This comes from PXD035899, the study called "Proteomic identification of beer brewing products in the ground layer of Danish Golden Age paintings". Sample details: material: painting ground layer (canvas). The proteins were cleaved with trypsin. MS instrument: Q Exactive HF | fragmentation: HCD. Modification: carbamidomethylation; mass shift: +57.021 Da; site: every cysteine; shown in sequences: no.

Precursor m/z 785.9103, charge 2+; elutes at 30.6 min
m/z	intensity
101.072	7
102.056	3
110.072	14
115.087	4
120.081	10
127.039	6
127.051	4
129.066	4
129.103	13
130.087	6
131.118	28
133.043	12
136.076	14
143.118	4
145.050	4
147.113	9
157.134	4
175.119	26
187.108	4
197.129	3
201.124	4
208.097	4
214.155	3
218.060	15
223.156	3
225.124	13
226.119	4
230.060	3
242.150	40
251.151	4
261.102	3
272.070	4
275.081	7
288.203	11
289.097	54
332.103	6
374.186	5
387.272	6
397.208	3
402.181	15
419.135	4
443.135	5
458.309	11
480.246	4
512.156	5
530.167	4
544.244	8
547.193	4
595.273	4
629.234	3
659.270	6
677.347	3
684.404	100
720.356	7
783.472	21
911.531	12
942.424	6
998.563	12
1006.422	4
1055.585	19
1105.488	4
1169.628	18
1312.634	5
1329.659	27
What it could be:
1. LQCNGSQVPEAVLR [99%]
Modified residues: only the fixed ones
Formula: C65H111N21O22S
Theoretical neutral mass: 1569.7933 Da
Precursor mass error: +8.1 ppm
Intensity explained: 67%
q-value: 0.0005
Measured neutral mass: 1569.806 Da
Stretches of unproven order: L1-Q2, P9-E10
Annotation:
684.40,y6
289.10,QC internal
242.15,b2
1329.66,y12
175.12,y1
783.47,y7
1055.59,y10
1169.63,y11
402.18,b3
225.12,b2-NH3
911.53,y8
133.04,immonium C(cam)
998.56,y9
458.31,y4
288.20,y2
275.08,CN internal
101.07,immonium Q
720.36,y13-H2O^2
332.10,CNG internal
387.27,y3
374.19,a3
1312.63,y12-NH3
419.14,CNGS internal
261.10,QC-CO internal
214.16,a2
102.06,immonium E
397.21,VPEA internal
197.13,VP internal